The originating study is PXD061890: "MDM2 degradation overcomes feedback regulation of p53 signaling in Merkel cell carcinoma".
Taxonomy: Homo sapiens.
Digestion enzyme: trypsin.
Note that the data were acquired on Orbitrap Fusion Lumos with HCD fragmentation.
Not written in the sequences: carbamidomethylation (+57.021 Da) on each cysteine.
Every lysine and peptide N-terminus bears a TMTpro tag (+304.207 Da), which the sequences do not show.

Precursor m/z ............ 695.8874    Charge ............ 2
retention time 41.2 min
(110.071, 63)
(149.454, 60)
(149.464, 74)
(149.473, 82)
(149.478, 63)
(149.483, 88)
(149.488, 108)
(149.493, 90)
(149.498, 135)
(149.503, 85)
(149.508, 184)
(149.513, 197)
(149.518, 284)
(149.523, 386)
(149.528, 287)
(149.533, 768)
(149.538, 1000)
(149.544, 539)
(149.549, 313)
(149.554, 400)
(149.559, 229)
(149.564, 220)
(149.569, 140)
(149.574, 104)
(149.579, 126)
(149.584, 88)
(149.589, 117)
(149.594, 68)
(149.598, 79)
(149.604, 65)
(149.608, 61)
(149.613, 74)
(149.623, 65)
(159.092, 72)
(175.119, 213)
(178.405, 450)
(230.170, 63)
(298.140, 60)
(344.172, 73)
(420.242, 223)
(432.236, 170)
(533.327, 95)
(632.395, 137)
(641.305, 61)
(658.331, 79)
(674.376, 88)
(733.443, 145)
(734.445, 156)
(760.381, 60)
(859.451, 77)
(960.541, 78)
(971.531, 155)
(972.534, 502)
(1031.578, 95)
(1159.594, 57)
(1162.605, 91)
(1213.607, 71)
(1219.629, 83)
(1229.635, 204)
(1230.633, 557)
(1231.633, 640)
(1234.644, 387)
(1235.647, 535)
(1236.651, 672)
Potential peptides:
1. DIVTPEAWR (confidence 0.90)
Mods: only the fixed ones; Precursor mass error: +1.8 ppm; Intensity explained: 11%; Bond coverage: 6 of 8; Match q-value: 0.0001; Taxon: Homo sapiens; Precursor neutral mass: 1389.760 Da; Residues the ladder does not order: P5-E6, A7-W8
Peak identities:
(110.071, 63) unassigned
(149.454, 60) unassigned
(149.464, 74) unassigned
(149.473, 82) unassigned
(149.478, 63) unassigned
(149.483, 88) unassigned
(149.488, 108) unassigned
(149.493, 90) unassigned
(149.498, 135) unassigned
(149.503, 85) unassigned
(149.508, 184) unassigned
(149.513, 197) unassigned
(149.518, 284) unassigned
(149.523, 386) unassigned
(149.528, 287) unassigned
(149.533, 768) unassigned
(149.538, 1000) unassigned
(149.544, 539) unassigned
(149.549, 313) unassigned
(149.554, 400) unassigned
(149.559, 229) unassigned
(149.564, 220) unassigned
(149.569, 140) unassigned
(149.574, 104) unassigned
(149.579, 126) unassigned
(149.584, 88) unassigned
(149.589, 117) unassigned
(149.594, 68) unassigned
(149.598, 79) unassigned
(149.604, 65) unassigned
(149.608, 61) unassigned
(149.613, 74) unassigned
(149.623, 65) unassigned
(159.092, 72) imm W
(175.119, 213) y_1+
(178.405, 450) unassigned
(230.170, 63) unassigned
(298.140, 60) unassigned
(344.172, 73) y_2-NH3+
(420.242, 223) b_1+
(432.236, 170) y_3+
(533.327, 95) b_2+
(632.395, 137) b_3+
(641.305, 61) y_5-NH3+
(658.331, 79) y_5+
(674.376, 88) unassigned
(733.443, 145) b_4+
(734.445, 156) unassigned
(760.381, 60) unassigned
(859.451, 77) unassigned
(960.541, 78) unassigned
(971.531, 155) y_8+
(972.534, 502) unassigned
(1031.578, 95) unassigned
(1159.594, 57) unassigned
(1162.605, 91) unassigned
(1213.607, 71) unassigned
(1219.629, 83) unassigned
(1229.635, 204) unassigned
(1230.633, 557) unassigned
(1231.633, 640) unassigned
(1234.644, 387) unassigned
(1235.647, 535) unassigned
(1236.651, 672) unassigned